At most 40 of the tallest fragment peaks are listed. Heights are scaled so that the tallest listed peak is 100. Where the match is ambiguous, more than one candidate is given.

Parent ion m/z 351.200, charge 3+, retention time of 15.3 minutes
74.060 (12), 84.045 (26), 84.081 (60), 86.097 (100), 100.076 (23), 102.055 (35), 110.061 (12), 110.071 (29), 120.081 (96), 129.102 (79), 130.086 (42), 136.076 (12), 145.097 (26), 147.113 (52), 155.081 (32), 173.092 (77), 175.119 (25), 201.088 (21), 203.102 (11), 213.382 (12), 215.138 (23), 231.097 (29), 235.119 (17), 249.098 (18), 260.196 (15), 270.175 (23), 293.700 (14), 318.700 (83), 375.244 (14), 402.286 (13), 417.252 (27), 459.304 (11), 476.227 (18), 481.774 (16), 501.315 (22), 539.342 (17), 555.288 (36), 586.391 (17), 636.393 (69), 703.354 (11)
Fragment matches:
immonium L/I	86.097
y1-H2O	129.102
a2	173.092
immonium K-NH3	84.081
y1	147.113
y1-NH3	130.086
immonium E	102.055
immonium H	110.071
immonium E-H2O	84.045
b2	201.088
y5	586.391
y8-H2O++	481.774
y2	260.196
y5++	293.700
y1++	74.060
ID: AEQHVQVIK
Match confidence: 98%
Mods: none | Elemental formula: C46H78N14O14 | Theoretical neutral mass: 1050.5822 Da | Backbone bonds with an ion: 4 of 8 | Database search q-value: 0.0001 | Observed mass: 1050.578 Da | Order not fixed by the main ion series: A1-E2, Q3-H4, V5-V7

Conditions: Organism(s): Maribacter sp. MAR_2009_72. The digest was prepared with trypsin. For these measurements the instrument was Q Exactive HF and fragmentation was done by HCD.